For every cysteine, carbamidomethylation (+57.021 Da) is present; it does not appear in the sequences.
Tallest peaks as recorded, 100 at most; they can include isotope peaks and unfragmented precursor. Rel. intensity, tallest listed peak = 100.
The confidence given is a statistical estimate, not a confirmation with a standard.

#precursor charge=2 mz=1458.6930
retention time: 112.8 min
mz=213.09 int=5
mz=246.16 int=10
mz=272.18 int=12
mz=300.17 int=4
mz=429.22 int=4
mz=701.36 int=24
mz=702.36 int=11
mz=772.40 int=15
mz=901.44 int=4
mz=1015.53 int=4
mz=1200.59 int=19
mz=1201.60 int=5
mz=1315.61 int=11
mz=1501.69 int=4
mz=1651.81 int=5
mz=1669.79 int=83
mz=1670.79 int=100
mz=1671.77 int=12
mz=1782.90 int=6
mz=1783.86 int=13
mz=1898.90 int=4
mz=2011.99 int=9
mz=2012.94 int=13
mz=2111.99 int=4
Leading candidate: WIETEFVNDIPAWDGELEAPAASEAR [probable]
Theoretical neutral mass: 2915.3614 Da | Matched intensity: 82%
Fragment matches:
y16 iso1: 1670.79
y16: 1669.79
y7: 701.36
y12: 1200.59
y8: 772.40
a2: 272.18
y7 iso1: 702.36
y13: 1315.61
y2: 246.16
y17: 1782.90
y12 iso1: 1201.60
y14: 1501.69
b3: 429.22
y9: 901.44
b2: 300.17

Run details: Material from Microbacterium sp. was analysed. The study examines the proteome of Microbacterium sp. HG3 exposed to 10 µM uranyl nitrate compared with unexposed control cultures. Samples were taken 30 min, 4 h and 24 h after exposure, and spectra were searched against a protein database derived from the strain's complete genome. Sample conditions: strain: HG3. Protease used: trypsin. Instrument | Q Exactive HF.